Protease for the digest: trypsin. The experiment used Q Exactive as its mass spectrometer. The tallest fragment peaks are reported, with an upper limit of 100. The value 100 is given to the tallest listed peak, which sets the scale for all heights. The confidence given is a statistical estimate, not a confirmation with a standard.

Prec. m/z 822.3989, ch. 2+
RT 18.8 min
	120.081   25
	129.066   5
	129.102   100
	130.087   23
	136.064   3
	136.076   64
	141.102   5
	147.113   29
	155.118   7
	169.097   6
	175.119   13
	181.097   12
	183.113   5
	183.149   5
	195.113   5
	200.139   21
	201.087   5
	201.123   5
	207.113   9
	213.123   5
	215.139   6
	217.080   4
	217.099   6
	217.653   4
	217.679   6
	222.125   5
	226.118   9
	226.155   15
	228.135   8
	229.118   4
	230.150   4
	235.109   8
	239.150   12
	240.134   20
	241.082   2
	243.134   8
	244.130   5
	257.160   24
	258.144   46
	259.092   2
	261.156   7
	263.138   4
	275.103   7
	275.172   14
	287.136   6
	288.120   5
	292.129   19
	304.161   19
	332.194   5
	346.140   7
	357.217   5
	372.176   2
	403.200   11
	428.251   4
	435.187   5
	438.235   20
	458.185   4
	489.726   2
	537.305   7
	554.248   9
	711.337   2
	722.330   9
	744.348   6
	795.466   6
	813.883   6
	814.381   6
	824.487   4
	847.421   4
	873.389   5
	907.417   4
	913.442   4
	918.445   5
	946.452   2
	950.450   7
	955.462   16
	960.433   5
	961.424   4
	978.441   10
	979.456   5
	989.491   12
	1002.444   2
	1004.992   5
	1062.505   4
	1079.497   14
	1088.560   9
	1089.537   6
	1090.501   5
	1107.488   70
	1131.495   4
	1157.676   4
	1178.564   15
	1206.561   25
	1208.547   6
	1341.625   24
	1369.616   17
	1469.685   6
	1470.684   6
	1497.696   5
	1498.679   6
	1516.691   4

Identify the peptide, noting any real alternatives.
FSEAMRQGAEVYQK, probability 99%

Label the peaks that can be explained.
immonium F 120.081
y(1)-H2O 129.102
y(1)-NH3 130.087
immonium Y 136.076
y(1) 147.113
a(2) 207.113
b(2)-H2O 217.099
b(2) 235.109
y(2)-H2O 257.160
y(2)-NH3 258.144
y(2) 275.172
internal SEA 288.120
b(3)-H2O 346.140
b(4) 435.187
y(3) 438.235
b(9)²⁺ 489.726
y(4) 537.305
b(10)²⁺ 554.248
b(6) 722.330
precursor-NH3²⁺ 813.883
precursor-NH3²⁺+i 814.381
b(8) 907.417
a(9) 950.450
b(9)-H2O 960.433
b(9)-NH3 961.424
b(9) 978.441
a(10) 1079.497
b(10) 1107.488
a(11) 1178.564
b(11) 1206.561
a(12) 1341.625
b(12) 1369.616
a(13) 1469.685
a(13)+i 1470.684
b(13) 1497.696

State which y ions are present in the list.
y1, y2, y3 and y4.

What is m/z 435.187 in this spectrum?
m/z 435.187 is assigned as b(4), that is, the first 4 residues (FSEA), charge 1+.

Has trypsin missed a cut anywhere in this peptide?
1 missed, following R6.